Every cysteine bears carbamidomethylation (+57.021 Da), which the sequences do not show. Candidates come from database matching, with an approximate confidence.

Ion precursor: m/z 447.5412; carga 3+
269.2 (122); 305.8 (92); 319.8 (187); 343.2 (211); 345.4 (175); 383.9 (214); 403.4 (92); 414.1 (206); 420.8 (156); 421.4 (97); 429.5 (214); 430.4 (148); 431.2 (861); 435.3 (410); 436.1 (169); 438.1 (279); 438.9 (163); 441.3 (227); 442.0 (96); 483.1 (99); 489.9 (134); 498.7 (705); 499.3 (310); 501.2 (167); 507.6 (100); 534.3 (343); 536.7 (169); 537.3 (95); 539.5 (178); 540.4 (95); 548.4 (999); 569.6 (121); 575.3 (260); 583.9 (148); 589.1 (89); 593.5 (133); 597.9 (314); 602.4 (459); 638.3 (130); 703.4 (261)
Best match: HMTMHQDDVVK (secure)
Precursor mass error: +0.4 ppm; Backbone bonds with an ion: 9 of 10; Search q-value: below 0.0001; Source protein: protein-tyrosine-phosphatase (CGI_10008678, K1P6X3); Protein positions: 260-270; Organism: Magallana gigas; Measured neutral mass: 1339.602 Da; Residues whose order the peaks leave open: T3-M4
Assignments:
mz,ion
548.4,b(9)^2+
498.7,b(8)^2+
602.4,y(10)^2+
597.9,b(10)^2+
703.4,y(6)
575.3,y(5)
441.3,b(7)^2+
383.9,b(6)^2+
319.8,b(5)^2+
345.4,y(3)
501.2,b(4)
420.8,y(7)^2+
638.3,b(5)
269.2,b(2)

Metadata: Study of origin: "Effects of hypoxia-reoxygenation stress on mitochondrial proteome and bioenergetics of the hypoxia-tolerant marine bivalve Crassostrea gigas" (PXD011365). The biological material was derived from Magallana gigas. Sample details: material: gill mitochondria; extract: phosphoprotein-enriched mitochondrial proteins. The digesting enzyme was trypsin. MS2 fragmentation method: CID. The fragment scans are low resolution (about ±0.5 m/z).